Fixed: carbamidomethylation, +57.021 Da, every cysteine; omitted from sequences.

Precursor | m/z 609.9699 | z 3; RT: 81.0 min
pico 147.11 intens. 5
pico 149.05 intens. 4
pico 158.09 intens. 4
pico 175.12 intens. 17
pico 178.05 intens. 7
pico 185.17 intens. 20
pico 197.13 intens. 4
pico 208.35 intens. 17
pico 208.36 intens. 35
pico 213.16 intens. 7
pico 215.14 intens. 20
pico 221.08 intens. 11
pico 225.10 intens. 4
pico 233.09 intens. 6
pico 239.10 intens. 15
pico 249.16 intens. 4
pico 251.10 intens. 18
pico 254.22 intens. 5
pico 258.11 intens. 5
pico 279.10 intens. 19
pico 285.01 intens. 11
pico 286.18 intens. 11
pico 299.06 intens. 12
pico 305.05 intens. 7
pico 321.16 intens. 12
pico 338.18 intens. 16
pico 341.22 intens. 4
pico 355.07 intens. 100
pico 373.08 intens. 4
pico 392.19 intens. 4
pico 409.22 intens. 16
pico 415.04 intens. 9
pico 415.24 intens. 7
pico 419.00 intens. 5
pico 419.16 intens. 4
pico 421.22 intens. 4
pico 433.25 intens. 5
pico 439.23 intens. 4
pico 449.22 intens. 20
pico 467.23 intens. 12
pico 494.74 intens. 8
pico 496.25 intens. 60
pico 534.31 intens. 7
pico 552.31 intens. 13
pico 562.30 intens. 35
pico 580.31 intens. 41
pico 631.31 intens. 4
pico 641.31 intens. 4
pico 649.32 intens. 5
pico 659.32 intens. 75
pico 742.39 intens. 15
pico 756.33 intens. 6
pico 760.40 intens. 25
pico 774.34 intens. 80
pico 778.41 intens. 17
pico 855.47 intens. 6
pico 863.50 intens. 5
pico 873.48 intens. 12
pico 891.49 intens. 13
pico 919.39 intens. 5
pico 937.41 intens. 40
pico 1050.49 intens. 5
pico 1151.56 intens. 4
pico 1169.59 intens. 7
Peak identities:
ion	m/z
y1	175.12
y2	338.18
y3	409.22
y4	496.25
y5	659.32
y6	774.34
y7	937.41
y8	1050.49
b4	467.23
b5	580.31
b7	778.41
b8	891.49
b10	1169.59
y1-NH3	158.09
y2-NH3	321.16
y3-NH3	392.19
y5-H2O	641.31
y6-H2O	756.33
y7-H2O	919.39
b4-H2O	449.22
b5-H2O	562.30
b7-H2O	760.40
b8-H2O	873.48
b10-H2O	1151.56
a2	215.14
a4	439.23
a5	552.31
a8	863.50
int. SH	225.10
int. YS-H2O	233.09
int. YS	251.10
int. YD	279.10
Interpretation: ELSHLPTLYDYSAYR (confidence 0.99)
Chemical formula: C84H122N20O26
Error: +2.2 ppm
Intensity explained: 63%
Cleavages seen: 10 of 14
Source protein: Complement component C7 (C7, D3YXF5)
Species: Mus musculus
Neutral mass: 1826.888 Da

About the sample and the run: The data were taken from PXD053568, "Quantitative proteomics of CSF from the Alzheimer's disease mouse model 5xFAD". Organism of origin: Mus musculus. Enzyme used for proteolysis: trypsin. Note that the data were acquired on Q Exactive HF with HCD fragmentation.